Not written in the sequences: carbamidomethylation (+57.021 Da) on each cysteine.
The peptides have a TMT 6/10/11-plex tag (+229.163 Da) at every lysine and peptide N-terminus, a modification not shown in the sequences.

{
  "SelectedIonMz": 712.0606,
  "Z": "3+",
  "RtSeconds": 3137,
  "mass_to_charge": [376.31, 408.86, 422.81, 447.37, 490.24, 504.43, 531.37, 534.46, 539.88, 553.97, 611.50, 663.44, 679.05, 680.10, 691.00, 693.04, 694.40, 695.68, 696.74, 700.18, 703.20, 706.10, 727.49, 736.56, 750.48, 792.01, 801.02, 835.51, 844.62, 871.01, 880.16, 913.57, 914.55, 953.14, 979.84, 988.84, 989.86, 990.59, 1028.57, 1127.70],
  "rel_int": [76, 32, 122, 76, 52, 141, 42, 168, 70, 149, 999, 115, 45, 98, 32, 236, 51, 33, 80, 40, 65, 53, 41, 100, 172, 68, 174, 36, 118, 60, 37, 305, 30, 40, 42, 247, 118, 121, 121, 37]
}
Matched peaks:
376.31 y(1) +K
447.37 y(2) +A
534.46 y(3) +S
663.44 y(4) +E
750.48 y(5) +S
913.57 y(6) +Y
1028.57 y(7) +D
1127.70 y(8) +V
422.81 b(3)²⁺ +KQE
504.43 b(4)²⁺ +Y
553.97 b(5)²⁺ +V
611.50 b(6)²⁺ +D
693.04 b(7)²⁺ +Y
736.56 b(8)²⁺ +S
801.02 b(9)²⁺ +E
880.16 b(11)²⁺ +SA
990.59 b(4)-NH3
727.49 b(8)-H2O²⁺
792.01 b(9)-H2O²⁺
835.51 b(10)-H2O²⁺
871.01 b(11)-H2O²⁺
844.62 b(3) or b(10)²⁺
914.55 y(6)+i
Likeliest peptide: KQEYVDYSESAK (99%)
Modified residues: only the fixed ones | Monoisotopic mass: 2133.1562 Da | Precursor mass error: +1.7 ppm | Intensity explained: 75% | Cleavages seen: 9 of 11 | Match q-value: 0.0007 | From protein: H/ACA ribonucleoprotein complex subunit DKC1 (DKC1, O60832) | Position in protein: 413-424 | Taxon: Homo sapiens

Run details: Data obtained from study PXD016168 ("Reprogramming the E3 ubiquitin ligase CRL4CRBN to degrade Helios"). The biological material was derived from Homo sapiens. Sample details: run type: fraction series; strain: Jurkat; material: cells; health: T-cell acute lymphoblastic leukemia cell line; time: 4 hours; tmt channels: vehicle (DMSO) x3, ALV1 1 µM, ALV2 1 µM; fraction: 14. Protein cleavage by trypsin. The mass spectrometer used was Orbitrap Fusion Lumos, with CID as the fragmentation method. Fragments were measured at unit resolution, so match them within 0.5 m/z.